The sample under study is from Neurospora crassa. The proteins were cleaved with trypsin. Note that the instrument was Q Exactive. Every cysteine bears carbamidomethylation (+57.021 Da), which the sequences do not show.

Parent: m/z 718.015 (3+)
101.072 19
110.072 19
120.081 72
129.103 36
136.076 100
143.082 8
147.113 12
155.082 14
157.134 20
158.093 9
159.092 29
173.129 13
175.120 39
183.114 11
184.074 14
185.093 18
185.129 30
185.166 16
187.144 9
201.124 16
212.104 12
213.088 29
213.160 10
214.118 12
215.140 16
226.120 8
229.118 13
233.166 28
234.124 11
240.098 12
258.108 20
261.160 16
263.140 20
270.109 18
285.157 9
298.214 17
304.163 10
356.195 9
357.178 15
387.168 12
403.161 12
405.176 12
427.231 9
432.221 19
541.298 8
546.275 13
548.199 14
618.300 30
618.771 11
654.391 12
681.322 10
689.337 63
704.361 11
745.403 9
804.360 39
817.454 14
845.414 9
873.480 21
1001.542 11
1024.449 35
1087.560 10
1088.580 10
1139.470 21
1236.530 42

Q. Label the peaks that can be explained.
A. 175.120 -> y1+ +R | 304.163 -> y2+ +E | 432.221 -> y3+ +Q | 618.300 -> y4+ +W | 689.337 -> y5+ +A | 804.360 -> y6+ +D | 1024.449 -> y8+ +GY | 1139.470 -> y9+ +D | 1236.530 -> y10+ +P | 618.771 -> y10++ | 185.129 -> b2+ +LA | 298.214 -> b3+ +I | 654.391 -> b6+ +VEQ | 817.454 -> b7+ +Y | 158.093 -> y1-NH3+ | 157.134 -> a2+ | 185.093 -> int(PD-CO) | 185.166 -> int(IV-CO) | 201.124 -> int(VE-CO) | 213.088 -> int(PD) | 213.160 -> int(IV) | 229.118 -> int(VE) | 240.098 -> int(EQ-H2O) | 258.108 -> int(EQ) | 263.140 -> int(YV) | 270.109 -> int(PDG) | 357.178 -> int(VEQ) | 548.199 -> int(PDGYD) | 101.072 -> imm Q | 136.076 -> imm Y | 159.092 -> imm W

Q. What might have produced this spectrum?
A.
#1 LAIVEQYVPDGYDAWQER 0.99

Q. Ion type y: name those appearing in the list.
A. y1, y2, y3, y4, y5, y6, y8, y9 and y10.

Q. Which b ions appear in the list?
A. b2, b3, b6 and b7.

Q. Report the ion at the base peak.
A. At m/z 136.076: imm Y, corresponding to the immonium ion of tyrosine.